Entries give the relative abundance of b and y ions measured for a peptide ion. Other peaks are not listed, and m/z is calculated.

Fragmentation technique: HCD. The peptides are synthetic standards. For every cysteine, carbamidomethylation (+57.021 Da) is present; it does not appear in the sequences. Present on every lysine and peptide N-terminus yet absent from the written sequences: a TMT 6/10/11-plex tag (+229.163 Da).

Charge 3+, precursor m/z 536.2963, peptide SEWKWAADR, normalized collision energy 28
[
• 175.119[100] = y1
• 290.146[1] = y2
• 317.202[3] = b1
• 361.183[1] = y3
• 432.220[2] = y4
• 446.245[9] = b2
• 488.282[2] = y6^2+
• 495.295[20] = b4^2+
• 581.322[14] = y7^2+
• 588.334[11] = b5^2+
• 618.299[3] = y5
• 623.853[12] = b6^2+
• 632.324[1] = b3
• 645.843[3] = y8^2+
• 659.371[7] = b7^2+
• 716.885[71] = b8^2+
]

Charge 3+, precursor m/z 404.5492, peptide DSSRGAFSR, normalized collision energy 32
[
• 175.119[79] = y1
• 262.151[16] = y2
• 338.185[13] = b4^2+
• 345.197[42] = b1
• 402.214[16] = b6^2+
• 409.219[38] = y3
• 432.229[26] = b2
• 434.225[100] = y8^2+
• 475.748[29] = b7^2+
• 480.257[23] = y4
• 519.261[63] = b3
• 537.278[87] = y5
]

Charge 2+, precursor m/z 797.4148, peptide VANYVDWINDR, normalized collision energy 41
[
• 175.119[93] = y1
• 290.146[9] = y2
• 329.239[48] = b1
• 400.276[28] = b2
• 404.189[9] = y3
• 514.319[49] = b3
• 517.273[9] = y4
• 677.382[37] = b4
• 703.352[100] = y5
• 776.450[12] = b5
• 818.379[7] = y6
• 891.477[72] = b6
• 917.448[4] = y7
• 1077.557[5] = b7
• 1080.511[4] = y8
• 1194.554[4] = y9
• 1265.591[11] = y10
]

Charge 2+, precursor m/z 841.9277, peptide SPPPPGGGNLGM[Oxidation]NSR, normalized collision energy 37
[
• 175.119[7] = y1
• 262.151[2] = y2
• 317.202[100] = b1
• 376.194[4] = y3
• 414.255[10] = b2
• 511.308[4] = b3
• 538.251[18] = y11^2+
• 580.251[3] = y5
• 586.777[59] = y12^2+
• 635.304[30] = y13^2+
• 683.830[32] = y14^2+
• 693.335[2] = y6
• 762.435[2] = b6
• 807.378[1] = y7
• 819.456[1] = b7
• 864.399[1] = y8
• 876.478[2] = b8
• 921.421[2] = y9
• 978.442[4] = y10
• 990.521[4] = b9
• 1075.495[18] = y11
• 1103.605[2] = b10
• 1160.626[1] = b11
• 1172.548[21] = y12
• 1269.600[12] = y13
• 1366.653[13] = y14
]

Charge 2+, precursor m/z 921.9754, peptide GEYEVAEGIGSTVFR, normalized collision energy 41
[
• 175.119[68] = y1
• 287.192[30] = b1
• 322.187[14] = y2
• 416.234[72] = b2
• 421.256[10] = y3
• 522.303[7] = y4
• 579.298[35] = b3
• 609.336[5] = y5
• 666.357[10] = y6
• 708.340[100] = b4
• 807.409[50] = b5
• 836.462[33] = y8
• 878.446[29] = b6
• 965.505[6] = y9
• 1007.488[19] = b7
• 1036.542[13] = y10
• 1064.510[33] = b8
• 1135.611[12] = y11
• 1177.594[4] = b9
• 1234.615[3] = b10
• 1264.653[5] = y12
• 1321.647[1] = b11
• 1427.717[6] = y13
• 1556.759[1] = y14
• 1668.832[3] = b14
]

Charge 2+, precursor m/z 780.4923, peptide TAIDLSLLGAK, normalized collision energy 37
[
• 331.218[31] = b1
• 376.276[37] = y1
• 402.255[46] = b2
• 447.313[18] = y2
• 504.334[66] = y3
• 515.339[28] = b3
• 617.418[39] = y4
• 630.366[100] = b4
• 730.502[19] = y5
• 743.450[26] = b5
• 817.534[33] = y6
• 830.482[41] = b6
• 930.619[40] = y7
• 943.566[26] = b7
• 1045.646[25] = y8
• 1056.650[23] = b8
• 1113.672[12] = b9
• 1158.729[11] = y9
• 1184.709[8] = b10
• 1229.767[11] = y10
]

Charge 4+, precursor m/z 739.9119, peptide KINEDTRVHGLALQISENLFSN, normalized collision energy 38
[
• 133.061[11] = y1
• 220.093[21] = y2
• 367.161[7] = y3
• 529.816[16] = b5^2+
• 536.979[5] = b10^3+
• 574.674[9] = b11^3+
• 587.428[5] = b1
• 598.353[47] = b12^3+
• 636.047[56] = b13^3+
• 678.734[100] = b14^3+
• 716.428[17] = b15^3+
• 745.439[8] = b16^3+
• 776.454[5] = b9^2+
• 788.453[5] = b17^3+
• 826.467[15] = b18^3+
• 861.507[7] = b11^2+
• 864.162[4] = b19^3+
• 897.025[19] = b12^2+
• 953.567[23] = b13^2+
• 1017.597[20] = b14^2+
• 1058.625[8] = b5
• 1239.198[6] = b18^2+
]

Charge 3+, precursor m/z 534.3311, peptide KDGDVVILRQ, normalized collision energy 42
[
• 147.076[10] = y1
• 294.218[6] = b1^2+
• 303.178[3] = y2
• 351.731[35] = b2^2+
• 380.242[2] = b3^2+
• 416.262[6] = y3
• 437.755[100] = b4^2+
• 487.290[50] = b5^2+
• 529.346[7] = y4
• 536.824[62] = b6^2+
• 587.428[1] = b1
• 593.366[23] = b7^2+
• 628.414[7] = y5
• 649.908[7] = b8^2+
• 727.482[20] = y6
• 874.503[4] = b4
• 899.531[13] = y8
• 973.572[3] = b5
• 1014.558[4] = y9
• 1072.640[4] = b6
]

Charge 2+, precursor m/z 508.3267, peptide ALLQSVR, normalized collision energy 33
[
• 175.119[100] = y1
• 274.187[2] = y2
• 301.207[21] = b1
• 361.219[4] = y3
• 414.291[22] = b2
• 489.278[7] = y4
• 527.375[33] = b3
• 602.362[11] = y5
• 655.434[32] = b4
• 715.446[17] = y6
• 742.466[38] = b5
• 841.534[13] = b6
]